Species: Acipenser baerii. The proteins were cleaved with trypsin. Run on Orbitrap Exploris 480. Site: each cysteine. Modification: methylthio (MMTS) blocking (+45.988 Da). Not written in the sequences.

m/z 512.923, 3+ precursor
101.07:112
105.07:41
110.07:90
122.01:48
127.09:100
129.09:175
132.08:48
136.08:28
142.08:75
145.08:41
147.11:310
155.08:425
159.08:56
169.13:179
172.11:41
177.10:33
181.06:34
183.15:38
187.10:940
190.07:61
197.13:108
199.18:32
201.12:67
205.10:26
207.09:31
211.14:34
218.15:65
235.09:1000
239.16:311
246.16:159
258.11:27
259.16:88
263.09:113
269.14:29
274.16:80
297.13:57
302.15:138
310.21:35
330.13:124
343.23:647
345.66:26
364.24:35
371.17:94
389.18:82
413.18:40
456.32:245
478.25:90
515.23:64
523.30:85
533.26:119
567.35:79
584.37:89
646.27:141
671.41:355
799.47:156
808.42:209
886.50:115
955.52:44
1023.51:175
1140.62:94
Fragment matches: y1+ +K at 147.11, y3+ +PV at 343.23, y4+ +L at 456.32, y5+ +Q at 584.37, y6+ +S at 671.41, y8+ +GA at 799.47, y9+ +S at 886.50, b2+ +CL at 263.09, y5-NH3+ at 567.35, y10-H2O+ at 955.52, a1+ at 122.01, a2+ at 235.09, PGF internal at 302.15, LPV internal at 310.21, imm(Q) at 101.07
Candidates:
* CLPGFSSGASQLPVK [99%]
Intensity explained: 42%
Bond coverage: 8 of 14
Measured neutral mass: 1535.747 Da
Order taken from the database: C1-L2, P3-S6, G8-A9, P13-V14